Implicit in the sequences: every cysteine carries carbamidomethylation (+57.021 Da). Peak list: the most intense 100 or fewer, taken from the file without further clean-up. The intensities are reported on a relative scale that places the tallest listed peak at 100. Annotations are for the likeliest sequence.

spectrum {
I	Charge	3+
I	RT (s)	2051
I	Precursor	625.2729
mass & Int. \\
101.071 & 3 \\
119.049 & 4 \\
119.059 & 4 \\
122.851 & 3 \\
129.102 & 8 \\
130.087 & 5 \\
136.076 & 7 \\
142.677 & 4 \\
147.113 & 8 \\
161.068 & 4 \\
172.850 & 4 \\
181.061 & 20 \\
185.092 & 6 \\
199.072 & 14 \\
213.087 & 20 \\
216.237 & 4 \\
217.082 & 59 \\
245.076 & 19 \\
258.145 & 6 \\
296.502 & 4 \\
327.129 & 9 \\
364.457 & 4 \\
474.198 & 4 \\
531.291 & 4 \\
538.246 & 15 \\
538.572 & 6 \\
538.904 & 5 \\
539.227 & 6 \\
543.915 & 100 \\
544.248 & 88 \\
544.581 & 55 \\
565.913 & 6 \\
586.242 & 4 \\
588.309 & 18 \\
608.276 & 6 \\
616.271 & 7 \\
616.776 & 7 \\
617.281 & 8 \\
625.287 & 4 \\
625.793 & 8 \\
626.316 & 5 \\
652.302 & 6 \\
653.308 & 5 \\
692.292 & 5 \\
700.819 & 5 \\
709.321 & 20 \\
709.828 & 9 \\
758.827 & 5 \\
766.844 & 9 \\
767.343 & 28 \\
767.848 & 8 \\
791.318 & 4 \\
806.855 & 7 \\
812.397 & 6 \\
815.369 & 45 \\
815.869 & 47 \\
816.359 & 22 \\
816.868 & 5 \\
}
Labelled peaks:
147.11: y(1)+
531.29: y(4)+
588.31: y(5)+
812.40: y(7)+
616.78: y(10)++
652.30: y(11)++
709.32: y(12)++
766.84: y(13)++
815.37: y(14)++
543.92: y(14)+++
245.08: b(2)+
129.10: y(1)-H2O+
130.09: y(1)-NH3+
258.15: y(2)-NH3+
608.28: y(10)-NH3++
700.82: y(12)-NH3++
806.86: y(14)-NH3++
791.32: b(14)-H2O++
217.08: a(2)+
185.09: internal PD-CO
213.09: internal PD
327.13: internal PDN
101.07: imm(Q)
136.08: imm(Y)
544.25: y(14)+++ 13C
544.58: y(14)+++ 13C2
617.28: y(10)++ 13C
709.83: y(12)++ 13C
815.87: y(14)++ 13C
Ranked matches:
  DEPDNAQEYSHGQQQK [near certain]
Error: +5.0 ppm | Share of listed intensity explained: 73% | Backbone bonds with an ion: 9 of 15 | From protein: Zinc finger MYM-type protein 4 (ZMYM4, Q5VZL5) | Species: Homo sapiens | Measured neutral mass: 1872.797 Da | Residues whose order the peaks leave open: D1-E2, Q7-Y9, S10-H11

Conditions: The sample originates from Homo sapiens. Sample details: material: colorectal tissue, microdissected cells (FFPE); clinical group: adenoma. The digesting enzyme was trypsin. Frag. method: HCD.